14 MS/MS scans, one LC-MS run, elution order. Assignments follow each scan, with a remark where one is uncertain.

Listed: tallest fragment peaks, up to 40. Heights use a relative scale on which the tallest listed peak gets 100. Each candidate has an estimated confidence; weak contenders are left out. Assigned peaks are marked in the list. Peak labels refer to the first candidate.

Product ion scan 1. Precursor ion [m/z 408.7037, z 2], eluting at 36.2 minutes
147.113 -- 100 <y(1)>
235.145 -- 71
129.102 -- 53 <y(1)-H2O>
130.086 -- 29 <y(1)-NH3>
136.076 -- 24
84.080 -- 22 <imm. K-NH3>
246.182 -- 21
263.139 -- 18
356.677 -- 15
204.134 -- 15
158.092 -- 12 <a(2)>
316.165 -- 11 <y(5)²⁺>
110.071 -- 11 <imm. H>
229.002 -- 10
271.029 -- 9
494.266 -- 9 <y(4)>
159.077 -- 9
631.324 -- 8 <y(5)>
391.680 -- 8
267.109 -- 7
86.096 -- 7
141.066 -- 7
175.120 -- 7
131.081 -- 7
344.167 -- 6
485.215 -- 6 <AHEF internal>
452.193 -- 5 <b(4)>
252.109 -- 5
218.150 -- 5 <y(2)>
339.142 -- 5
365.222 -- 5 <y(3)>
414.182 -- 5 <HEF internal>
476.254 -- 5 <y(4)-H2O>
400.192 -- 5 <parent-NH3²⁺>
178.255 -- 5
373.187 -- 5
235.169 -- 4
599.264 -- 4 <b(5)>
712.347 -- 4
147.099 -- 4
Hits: {"NAHEFAK": "99%"}
Modifications: none
Elemental formula: C36H53N11O11
Monoisotopic mass: 815.3926 Da
Share of listed intensity explained: 52%

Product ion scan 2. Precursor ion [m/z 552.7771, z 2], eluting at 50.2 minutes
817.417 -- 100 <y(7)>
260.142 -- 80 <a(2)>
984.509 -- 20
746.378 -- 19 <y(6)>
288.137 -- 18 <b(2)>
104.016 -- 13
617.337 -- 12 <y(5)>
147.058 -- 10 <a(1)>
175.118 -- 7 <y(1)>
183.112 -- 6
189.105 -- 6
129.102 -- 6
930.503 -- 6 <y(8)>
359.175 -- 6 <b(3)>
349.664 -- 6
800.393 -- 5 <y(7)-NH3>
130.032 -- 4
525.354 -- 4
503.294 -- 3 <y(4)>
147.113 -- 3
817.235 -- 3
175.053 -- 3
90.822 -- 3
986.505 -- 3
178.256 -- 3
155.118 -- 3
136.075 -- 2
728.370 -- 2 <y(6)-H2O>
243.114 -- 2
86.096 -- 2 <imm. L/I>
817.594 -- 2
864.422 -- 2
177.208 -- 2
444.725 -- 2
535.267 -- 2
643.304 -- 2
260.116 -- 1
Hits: {"C[+71.0371]IAENTQVR": "90%"}

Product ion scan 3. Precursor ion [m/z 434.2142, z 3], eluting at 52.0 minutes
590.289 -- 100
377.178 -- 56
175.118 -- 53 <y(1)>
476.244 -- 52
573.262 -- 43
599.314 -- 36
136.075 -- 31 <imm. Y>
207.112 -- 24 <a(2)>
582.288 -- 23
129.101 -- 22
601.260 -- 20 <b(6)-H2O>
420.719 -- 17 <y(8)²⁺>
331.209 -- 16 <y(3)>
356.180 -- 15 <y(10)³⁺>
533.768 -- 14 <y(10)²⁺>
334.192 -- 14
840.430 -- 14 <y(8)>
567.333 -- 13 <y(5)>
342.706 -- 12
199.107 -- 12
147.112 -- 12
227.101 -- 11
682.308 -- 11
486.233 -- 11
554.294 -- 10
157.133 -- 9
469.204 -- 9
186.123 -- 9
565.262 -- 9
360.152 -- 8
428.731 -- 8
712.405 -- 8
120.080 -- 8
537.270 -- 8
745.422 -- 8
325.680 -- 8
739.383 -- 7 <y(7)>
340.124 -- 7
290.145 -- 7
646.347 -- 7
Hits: {"YAPETGDHVVGR": "99%"}
Modifications: none
Elemental formula: C56H85N17O19
Monoisotopic mass: 1299.6208 Da
Share of listed intensity explained: 29%

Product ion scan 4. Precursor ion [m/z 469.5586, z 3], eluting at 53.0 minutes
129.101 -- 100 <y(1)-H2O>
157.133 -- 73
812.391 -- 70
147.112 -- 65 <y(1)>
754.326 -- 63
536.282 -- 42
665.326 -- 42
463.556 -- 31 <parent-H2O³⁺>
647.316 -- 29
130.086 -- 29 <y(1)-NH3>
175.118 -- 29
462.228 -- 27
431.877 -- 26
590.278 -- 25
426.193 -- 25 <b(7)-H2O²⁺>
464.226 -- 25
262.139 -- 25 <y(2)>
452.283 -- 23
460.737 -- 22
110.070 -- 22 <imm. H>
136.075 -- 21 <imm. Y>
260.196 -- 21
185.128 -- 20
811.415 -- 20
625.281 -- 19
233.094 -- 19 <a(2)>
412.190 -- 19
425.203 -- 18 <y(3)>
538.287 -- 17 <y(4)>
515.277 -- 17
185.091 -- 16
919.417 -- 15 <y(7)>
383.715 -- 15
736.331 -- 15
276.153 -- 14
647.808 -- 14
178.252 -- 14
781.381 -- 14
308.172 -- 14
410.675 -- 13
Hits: {"EMVKDEHIYDK": "99%"}
Modifications: none
Elemental formula: C61H95N15O21S
Monoisotopic mass: 1405.6548 Da
Share of listed intensity explained: 34%

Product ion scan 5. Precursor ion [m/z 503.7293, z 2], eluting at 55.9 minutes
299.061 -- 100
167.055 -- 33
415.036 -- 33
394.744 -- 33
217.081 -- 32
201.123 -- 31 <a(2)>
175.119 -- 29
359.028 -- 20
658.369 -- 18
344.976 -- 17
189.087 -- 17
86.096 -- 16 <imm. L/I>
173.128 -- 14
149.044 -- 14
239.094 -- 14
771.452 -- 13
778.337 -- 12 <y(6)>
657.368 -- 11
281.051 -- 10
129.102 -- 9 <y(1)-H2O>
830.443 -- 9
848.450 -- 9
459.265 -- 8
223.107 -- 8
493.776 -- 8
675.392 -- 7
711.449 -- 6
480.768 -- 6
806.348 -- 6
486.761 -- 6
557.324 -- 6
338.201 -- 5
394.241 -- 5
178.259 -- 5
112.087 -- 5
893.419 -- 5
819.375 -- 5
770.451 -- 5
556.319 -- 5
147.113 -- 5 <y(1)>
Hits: {"DIEEQMNK": "90%"}
Modifications: none
Elemental formula: C40H67N11O17S
Monoisotopic mass: 1005.4437 Da
Share of listed intensity explained: 12%

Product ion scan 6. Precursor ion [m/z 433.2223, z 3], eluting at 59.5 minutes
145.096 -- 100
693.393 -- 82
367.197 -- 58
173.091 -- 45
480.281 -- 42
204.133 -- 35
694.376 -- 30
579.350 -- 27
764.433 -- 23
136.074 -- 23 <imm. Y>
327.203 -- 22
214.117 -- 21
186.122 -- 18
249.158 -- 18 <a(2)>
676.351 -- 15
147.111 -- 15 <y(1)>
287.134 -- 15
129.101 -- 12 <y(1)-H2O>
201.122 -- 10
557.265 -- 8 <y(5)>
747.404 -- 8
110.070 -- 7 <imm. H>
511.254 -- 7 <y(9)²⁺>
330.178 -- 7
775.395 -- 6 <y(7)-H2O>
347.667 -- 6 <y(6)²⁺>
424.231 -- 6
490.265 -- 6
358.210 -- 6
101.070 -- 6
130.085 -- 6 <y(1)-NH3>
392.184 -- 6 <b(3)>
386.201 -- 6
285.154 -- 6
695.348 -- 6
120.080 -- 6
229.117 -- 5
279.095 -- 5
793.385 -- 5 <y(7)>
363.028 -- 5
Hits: {"LYDIVHSDAHK": "90%"}
Modifications: none
Elemental formula: C58H88N16O18
Monoisotopic mass: 1296.6463 Da
Share of listed intensity explained: 16%
Further peaks fit a co-eluting peptide: TANVLYGK (2+, m/z 433.24): b(2) 173.09; y(2) 204.13; b(3) 287.13; y(3) 367.20; b(4) 386.20; y(4) 480.28; y(5) 579.35; y(6) 693.39

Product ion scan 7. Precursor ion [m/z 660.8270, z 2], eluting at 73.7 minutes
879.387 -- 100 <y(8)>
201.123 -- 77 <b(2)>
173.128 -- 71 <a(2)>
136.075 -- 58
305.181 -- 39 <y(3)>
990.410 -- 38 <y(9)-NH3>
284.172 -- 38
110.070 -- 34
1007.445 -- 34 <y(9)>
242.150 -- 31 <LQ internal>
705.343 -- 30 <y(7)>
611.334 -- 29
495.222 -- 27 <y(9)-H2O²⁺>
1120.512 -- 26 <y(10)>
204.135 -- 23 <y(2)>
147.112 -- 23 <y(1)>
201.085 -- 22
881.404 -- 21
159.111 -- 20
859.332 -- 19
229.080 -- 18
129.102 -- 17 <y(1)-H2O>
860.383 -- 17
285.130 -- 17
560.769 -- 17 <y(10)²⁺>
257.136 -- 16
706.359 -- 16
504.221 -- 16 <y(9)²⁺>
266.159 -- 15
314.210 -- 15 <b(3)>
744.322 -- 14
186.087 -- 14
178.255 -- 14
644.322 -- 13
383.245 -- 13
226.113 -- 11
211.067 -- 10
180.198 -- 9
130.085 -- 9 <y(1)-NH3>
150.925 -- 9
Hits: {"SLLQC[+71.0371]DDGITGK": "90%"}

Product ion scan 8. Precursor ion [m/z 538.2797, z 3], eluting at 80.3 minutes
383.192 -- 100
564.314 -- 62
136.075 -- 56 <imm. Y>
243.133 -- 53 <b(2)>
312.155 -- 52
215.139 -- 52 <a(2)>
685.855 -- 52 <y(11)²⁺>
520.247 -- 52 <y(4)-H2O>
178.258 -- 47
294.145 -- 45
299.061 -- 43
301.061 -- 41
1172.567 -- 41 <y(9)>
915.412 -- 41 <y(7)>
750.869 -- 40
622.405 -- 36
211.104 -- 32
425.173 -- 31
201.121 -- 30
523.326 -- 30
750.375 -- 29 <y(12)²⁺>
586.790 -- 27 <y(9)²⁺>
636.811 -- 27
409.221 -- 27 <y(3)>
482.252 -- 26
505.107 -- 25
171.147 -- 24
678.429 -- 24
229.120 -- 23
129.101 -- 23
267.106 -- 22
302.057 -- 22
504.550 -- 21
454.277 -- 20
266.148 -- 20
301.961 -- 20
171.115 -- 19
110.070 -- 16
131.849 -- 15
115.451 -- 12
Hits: {"IEVVEKDYVESFR": "90%"}
Modifications: none
Elemental formula: C73H113N17O24
Monoisotopic mass: 1611.8144 Da
Share of listed intensity explained: 31%

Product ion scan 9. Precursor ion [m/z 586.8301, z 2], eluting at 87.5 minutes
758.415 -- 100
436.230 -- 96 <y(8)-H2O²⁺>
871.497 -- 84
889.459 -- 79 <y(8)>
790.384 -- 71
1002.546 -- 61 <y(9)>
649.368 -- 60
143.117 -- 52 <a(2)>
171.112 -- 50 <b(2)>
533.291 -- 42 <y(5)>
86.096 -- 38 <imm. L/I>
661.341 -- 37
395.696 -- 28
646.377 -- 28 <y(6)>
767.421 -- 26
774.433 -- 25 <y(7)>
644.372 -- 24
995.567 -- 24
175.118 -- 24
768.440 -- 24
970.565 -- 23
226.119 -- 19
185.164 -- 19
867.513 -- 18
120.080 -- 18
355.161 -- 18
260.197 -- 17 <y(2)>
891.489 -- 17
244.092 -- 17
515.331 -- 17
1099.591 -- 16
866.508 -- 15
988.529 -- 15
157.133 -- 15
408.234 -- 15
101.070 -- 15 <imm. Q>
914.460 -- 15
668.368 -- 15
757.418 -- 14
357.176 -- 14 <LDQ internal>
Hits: {"AVLDQITGDLK": "99%"}
Modifications: none
Elemental formula: C51H89N13O18
Monoisotopic mass: 1171.6449 Da
Share of listed intensity explained: 40%
Further peaks fit a co-eluting peptide: HQGLPQEVLNENLLR (3+, m/z 587.32): y(1) 175.12; y(4) 515.33; y(5) 644.37; b(6) 661.34; y(6) 758.42; b(7) 790.38; y(7) 871.50; y(8) 970.57

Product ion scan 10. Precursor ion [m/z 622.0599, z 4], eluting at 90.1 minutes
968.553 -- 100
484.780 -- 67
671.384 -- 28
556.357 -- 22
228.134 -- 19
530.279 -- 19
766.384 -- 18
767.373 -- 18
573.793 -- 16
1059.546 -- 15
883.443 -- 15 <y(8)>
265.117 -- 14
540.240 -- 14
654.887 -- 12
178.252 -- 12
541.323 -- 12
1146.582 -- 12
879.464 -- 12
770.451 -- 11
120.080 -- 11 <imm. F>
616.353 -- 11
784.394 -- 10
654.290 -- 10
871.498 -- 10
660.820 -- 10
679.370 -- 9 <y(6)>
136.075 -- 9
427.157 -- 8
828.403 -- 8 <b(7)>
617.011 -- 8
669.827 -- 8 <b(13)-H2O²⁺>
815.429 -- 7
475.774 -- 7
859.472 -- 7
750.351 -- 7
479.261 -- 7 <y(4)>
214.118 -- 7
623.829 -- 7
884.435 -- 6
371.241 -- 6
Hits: {"ELHPDHVPTVGSSFVGM(+15.99)SLFNAK": "60%", "anything else": "40%"}

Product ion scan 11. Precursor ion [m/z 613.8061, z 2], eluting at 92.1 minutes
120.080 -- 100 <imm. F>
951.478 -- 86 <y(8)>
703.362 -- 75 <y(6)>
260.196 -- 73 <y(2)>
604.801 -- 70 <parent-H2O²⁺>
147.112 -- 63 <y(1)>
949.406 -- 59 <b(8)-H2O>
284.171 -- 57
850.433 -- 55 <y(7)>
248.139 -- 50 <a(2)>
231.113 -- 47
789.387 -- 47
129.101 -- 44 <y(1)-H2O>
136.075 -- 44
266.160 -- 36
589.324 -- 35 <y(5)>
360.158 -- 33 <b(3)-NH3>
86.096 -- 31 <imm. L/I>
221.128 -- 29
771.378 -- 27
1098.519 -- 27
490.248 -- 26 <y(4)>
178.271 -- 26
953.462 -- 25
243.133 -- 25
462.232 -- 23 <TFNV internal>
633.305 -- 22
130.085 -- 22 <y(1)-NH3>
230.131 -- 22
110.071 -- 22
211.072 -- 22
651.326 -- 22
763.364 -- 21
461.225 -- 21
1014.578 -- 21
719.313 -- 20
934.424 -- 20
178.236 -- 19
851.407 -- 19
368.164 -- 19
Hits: {"QFTFNVDDIK": "99%"}
Modifications: none
Elemental formula: C56H83N13O18
Monoisotopic mass: 1225.5979 Da
Share of listed intensity explained: 56%

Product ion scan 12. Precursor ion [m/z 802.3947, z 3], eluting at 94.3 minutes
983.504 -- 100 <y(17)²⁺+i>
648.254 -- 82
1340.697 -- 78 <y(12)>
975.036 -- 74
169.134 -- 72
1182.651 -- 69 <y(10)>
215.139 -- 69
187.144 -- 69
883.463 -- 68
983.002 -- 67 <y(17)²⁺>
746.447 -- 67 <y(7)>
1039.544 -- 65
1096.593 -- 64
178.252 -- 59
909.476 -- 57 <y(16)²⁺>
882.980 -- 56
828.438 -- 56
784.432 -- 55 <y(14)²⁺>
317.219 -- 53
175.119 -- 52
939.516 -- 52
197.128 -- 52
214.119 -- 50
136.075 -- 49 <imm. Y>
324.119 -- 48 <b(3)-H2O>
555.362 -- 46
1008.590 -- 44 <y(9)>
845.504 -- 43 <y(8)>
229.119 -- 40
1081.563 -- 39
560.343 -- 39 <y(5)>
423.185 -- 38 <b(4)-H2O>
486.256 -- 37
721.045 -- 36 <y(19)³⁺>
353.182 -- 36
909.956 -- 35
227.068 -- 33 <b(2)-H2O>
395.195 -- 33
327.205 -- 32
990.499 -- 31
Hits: {"EDPVFYSNLSAC[+71.0371]YVSVGDLKK": "90%"}

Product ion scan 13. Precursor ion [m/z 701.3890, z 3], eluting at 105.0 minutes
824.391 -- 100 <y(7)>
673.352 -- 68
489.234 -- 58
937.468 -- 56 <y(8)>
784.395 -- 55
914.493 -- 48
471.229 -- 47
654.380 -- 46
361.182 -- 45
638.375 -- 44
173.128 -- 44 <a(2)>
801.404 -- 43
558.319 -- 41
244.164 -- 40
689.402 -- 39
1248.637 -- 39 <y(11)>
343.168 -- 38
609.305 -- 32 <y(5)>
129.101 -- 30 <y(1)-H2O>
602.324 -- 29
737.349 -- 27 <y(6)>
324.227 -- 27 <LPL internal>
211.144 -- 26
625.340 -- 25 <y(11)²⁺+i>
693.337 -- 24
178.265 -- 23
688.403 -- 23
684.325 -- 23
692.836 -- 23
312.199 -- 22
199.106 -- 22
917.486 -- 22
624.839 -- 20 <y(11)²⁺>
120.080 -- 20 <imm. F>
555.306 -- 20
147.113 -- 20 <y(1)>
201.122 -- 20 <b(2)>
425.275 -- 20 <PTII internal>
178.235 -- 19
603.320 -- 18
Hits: {"SLPLLSSGVPTIISQSNFNK": "90%"}
Modifications: none
Elemental formula: C94H156N24O30
Monoisotopic mass: 2101.1419 Da
Share of listed intensity explained: 35%

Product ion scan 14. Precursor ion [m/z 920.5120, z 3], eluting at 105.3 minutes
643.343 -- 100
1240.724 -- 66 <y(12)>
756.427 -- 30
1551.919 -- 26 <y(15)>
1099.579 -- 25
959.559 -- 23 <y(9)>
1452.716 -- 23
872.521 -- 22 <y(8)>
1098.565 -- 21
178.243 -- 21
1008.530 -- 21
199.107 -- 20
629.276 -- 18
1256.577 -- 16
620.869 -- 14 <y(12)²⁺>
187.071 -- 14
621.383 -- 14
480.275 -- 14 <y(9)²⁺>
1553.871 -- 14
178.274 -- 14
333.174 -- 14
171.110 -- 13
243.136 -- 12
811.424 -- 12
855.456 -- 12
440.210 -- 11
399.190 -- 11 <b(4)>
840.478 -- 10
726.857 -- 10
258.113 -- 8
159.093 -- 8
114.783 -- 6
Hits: {"(+42.01)-SAPTPLAEASQIPTIPALSPLTAKQSK": "60%", "anything else": "40%"}

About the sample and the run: Yeast (Saccharomyces cerevisiae) strains expressing HA-tagged Tom40 or a Tom40-18 variant were compared with a pdr5-deletion strain carrying the empty p426-ADH vector, four replicates each. The design likely probes proteins associated with the mitochondrial outer membrane translocase Tom40. Sample conditions: organism: Saccharomyces cerevisiae. Digestion protease: trypsin. Fragmentation technique: HCD.